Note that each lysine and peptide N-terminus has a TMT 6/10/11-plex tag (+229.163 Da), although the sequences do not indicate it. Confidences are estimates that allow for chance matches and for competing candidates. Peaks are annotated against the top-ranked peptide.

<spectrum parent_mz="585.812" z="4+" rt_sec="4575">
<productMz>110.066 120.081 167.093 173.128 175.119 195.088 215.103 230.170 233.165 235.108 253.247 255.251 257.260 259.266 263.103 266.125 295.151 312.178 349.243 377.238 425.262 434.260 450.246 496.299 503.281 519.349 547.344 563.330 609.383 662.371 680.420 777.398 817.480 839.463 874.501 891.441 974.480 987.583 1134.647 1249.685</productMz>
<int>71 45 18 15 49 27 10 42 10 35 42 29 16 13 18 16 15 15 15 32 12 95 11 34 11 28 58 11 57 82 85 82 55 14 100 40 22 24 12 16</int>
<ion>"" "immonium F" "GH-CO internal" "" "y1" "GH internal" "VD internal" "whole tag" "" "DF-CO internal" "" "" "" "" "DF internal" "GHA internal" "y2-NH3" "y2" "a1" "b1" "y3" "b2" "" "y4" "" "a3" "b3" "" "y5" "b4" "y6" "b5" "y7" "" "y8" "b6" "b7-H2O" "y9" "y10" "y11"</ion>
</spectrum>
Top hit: FGLDDNTVDFIGHALALHR
Probability correct: 0.99
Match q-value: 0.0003
Species: Pisum sativum
Measured neutral mass: 2339.219 Da
Residues the ladder does not order: T7-V8

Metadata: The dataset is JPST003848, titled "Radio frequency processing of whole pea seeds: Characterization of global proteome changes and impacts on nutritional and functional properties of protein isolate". Taxonomy: Lathyrus oleraceus subsp. oleraceus. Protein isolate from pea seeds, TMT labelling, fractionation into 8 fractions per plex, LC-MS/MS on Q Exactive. The proteins had been digested by trypsin. The peptides were measured on Q Exactive.